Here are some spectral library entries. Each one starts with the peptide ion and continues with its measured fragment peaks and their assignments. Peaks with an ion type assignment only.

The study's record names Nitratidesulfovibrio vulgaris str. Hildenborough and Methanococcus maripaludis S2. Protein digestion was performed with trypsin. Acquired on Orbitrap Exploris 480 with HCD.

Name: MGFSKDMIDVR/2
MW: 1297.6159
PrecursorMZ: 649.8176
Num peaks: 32
104.0530 8 imm(M)
120.0810 24 imm(F)
175.1195 8 y1
189.0694 9 b2
216.1346 10 internal SK
235.1085 2 internal FS
257.1616 2 y2-NH3
274.1878 100 y2
292.1294 2 internal GFS
336.1380 10 b3
389.2150 5 y3
405.1612 4 b4-H2O
423.1708 4 b4
438.7342 6 y7 2+
482.2505 10 y8 2+
502.2971 4 y4
551.2626 3 b5
555.7842 11 y9 2+
584.2958 20 y10 2+
633.3404 16 y5
640.8073 6 parent-H2O 2+
666.2907 7 b6
748.3674 40 y6
797.3307 4 b7
876.4636 18 y7
910.4116 4 b8
945.4787 2 y8-H2O
963.4955 28 y8
1007.4376 3 b9-H2O
1025.4458 23 b9
1110.5671 4 y9
1167.5796 8 y10
Estimated probability: 0.99

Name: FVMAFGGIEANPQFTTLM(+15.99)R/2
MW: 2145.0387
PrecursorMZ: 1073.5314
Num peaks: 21
120.0812 52 imm(F)
175.1200 28 y1
219.1501 32 a2
247.1452 55 b2
350.1568 15 internal MAF
378.1856 46 b3
449.2238 38 b4
536.2901 14 y4
637.3355 25 y5
710.3452 15 b7
784.4088 20 y6
945.5189 58 y8-CH4SO
1009.5206 100 y8
1059.5691 36 y9-CH4SO
1064.5306 16 parent-H2O 2+
1123.5553 40 y9
1194.6079 35 y10
1259.6422 38 y11-CH4SO
1323.6443 48 y11
1493.7686 17 y13
1550.7755 38 y14
Estimated probability: 0.99